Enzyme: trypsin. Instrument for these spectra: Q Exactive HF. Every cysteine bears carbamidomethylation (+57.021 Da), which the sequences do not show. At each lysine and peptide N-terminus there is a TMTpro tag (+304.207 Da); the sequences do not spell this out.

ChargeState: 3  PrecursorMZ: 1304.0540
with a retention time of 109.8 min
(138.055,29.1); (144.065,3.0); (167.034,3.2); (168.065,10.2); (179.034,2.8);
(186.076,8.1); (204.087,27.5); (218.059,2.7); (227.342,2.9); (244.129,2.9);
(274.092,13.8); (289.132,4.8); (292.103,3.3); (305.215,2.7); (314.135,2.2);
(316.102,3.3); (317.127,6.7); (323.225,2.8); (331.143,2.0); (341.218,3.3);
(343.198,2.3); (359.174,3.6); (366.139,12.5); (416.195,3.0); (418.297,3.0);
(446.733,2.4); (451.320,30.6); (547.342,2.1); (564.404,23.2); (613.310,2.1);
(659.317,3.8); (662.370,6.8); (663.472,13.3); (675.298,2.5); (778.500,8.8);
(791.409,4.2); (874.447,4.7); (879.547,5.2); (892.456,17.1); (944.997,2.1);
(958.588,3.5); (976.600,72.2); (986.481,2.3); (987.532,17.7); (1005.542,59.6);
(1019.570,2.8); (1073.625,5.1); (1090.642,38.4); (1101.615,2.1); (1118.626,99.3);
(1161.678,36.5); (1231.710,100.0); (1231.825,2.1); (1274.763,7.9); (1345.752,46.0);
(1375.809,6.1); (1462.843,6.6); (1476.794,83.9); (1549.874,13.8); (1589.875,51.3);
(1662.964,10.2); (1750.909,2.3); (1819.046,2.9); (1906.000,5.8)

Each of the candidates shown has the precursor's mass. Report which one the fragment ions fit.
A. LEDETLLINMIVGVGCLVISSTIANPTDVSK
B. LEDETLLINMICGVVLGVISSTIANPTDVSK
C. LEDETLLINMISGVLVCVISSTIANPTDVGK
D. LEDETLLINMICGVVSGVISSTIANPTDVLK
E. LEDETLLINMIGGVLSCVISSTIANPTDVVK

D
b and y ions matched to peaks: 12 for A, 13 for B, 12 for C, 26 for D and 12 for E.

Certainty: almost certain, 99%
Fragment assignments:
451.320,y_1 +K
564.404,y_2 +L
663.472,y_3 +V
778.500,y_4 +D
879.547,y_5 +T
976.600,y_6 +P
1090.642,y_7 +N
1161.678,y_8 +A
1274.763,y_9 +I
1375.809,y_10 +T
1462.843,y_11 +S
1549.874,y_12 +S
1662.964,y_13 +I
1819.046,y_15 +GV
418.297,b_1 +L
547.342,b_2 +E
662.370,b_3 +D
791.409,b_4 +E
892.456,b_5 +T
1005.542,b_6 +L
1118.626,b_7 +L
1231.710,b_8 +I
1345.752,b_9 +N
1476.794,b_10 +M
1589.875,b_11 +I
1906.000,b_14 +CGV
958.588,y_6-H2O
1073.625,y_7-NH3
874.447,b_5-H2O
987.532,b_6-H2O
218.059,int. CG
244.129,int. VSG
314.135,int. PTD
317.127,int. CGV
331.143,int. ICG
341.218,int. LIN
343.198,int. GVVS
359.174,int. INM
416.195,int. CGVV
305.215,whole tag